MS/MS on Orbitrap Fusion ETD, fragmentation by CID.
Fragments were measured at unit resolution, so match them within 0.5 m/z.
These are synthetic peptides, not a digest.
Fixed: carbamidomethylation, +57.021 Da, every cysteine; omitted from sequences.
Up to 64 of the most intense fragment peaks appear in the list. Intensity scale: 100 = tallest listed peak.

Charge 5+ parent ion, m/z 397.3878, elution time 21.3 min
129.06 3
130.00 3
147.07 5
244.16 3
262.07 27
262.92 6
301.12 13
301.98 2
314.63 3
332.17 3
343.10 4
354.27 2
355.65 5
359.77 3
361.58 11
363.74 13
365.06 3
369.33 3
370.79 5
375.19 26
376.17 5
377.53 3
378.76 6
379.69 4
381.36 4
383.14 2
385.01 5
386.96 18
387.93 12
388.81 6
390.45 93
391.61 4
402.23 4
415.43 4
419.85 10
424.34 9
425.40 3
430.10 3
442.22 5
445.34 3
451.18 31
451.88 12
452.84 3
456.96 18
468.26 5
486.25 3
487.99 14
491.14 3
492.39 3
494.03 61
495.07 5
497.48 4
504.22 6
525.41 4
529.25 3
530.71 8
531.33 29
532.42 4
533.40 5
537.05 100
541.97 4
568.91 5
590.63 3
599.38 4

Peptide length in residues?
16 residues long.

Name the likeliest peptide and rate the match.
HESHHTGDFRFQEIDK (firm, 99%)

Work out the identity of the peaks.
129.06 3 ?
130.00 3 ?
147.07 5 y1
244.16 3 ?
262.07 27 y2
262.92 6 ?
301.12 13 b8(3+)
301.98 2 ?
314.63 3 ?
332.17 3 ?
343.10 4 ?
354.27 2 ?
355.65 5 ?
359.77 3 ?
361.58 11 y8(3+)
363.74 13 ?
365.06 3 ?
369.33 3 ?
370.79 5 ?
375.19 26 y3
376.17 5 y3 M+1
377.53 3 ?
378.76 6 ?
379.69 4 ?
381.36 4 ?
383.14 2 ?
385.01 5 ?
386.96 18 ?
387.93 12 ?
388.81 6 ?
390.45 93 y6(2+)
391.61 4 ?
402.23 4 ?
415.43 4 ?
419.85 10 ?
424.34 9 ?
425.40 3 ?
430.10 3 ?
442.22 5 ?
445.34 3 ?
451.18 31 b8(2+)
451.88 12 ?
452.84 3 ?
456.96 18 ?
468.26 5 ?
486.25 3 ?
487.99 14 ?
491.14 3 b4
492.39 3 ?
494.03 61 b12(3+)
495.07 5 ?
497.48 4 ?
504.22 6 y4
525.41 4 ?
529.25 3 ?
530.71 8 ?
531.33 29 ?
532.42 4 ?
533.40 5 ?
537.05 100 b13(3+)
541.97 4 ?
568.91 5 ?
590.63 3 ?
599.38 4 ?

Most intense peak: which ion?
The peak at m/z 537.05 belongs to b13(3+), i.e. the first 13 residues (HESHHTGDFRFQE), charge 3+.

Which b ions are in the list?
b4, b8, b12 and b13.

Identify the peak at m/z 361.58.
m/z: 361.58 | Ion: y8(3+) | Description: the last 8 residues (FRFQEIDK), charge 3+